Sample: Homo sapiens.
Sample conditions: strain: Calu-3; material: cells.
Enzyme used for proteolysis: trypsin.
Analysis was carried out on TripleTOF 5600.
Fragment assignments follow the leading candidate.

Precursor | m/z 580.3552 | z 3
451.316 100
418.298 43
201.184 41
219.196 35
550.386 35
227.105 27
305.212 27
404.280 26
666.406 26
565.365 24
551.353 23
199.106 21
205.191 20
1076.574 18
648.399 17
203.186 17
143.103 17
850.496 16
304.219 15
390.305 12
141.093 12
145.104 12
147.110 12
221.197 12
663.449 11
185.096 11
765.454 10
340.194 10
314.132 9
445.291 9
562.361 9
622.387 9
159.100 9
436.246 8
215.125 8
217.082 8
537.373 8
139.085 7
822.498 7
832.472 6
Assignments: 199.106 int TP; 227.105 int PE; 305.212 whole tag; 314.132 int SPE; 390.305 a1; 418.298 b1; 445.291 y5^2; 451.316 y1; 537.373 a2; 550.386 y2; 565.365 b2; 648.399 b3-18; 666.406 b3; 822.498 a5; 832.472 b5-18; 850.496 b5; 1076.574 b7
Best hit: [+304.2054]-LFTPSPEIVK[+304.2054] (99%)
Modifications: an iTRAQ 8-plex tag on the N-terminus and an iTRAQ 8-plex tag on K10; Elemental formula: C68[13C]14H135N17[15N]2O21; Calculated monoisotopic mass: 1738.0490 Da; Error: -3.0 ppm; Bonds covered: 7 of 9; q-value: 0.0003; Measured neutral mass: 1738.044 Da; Order taken from the database: P4-S5, P6-E7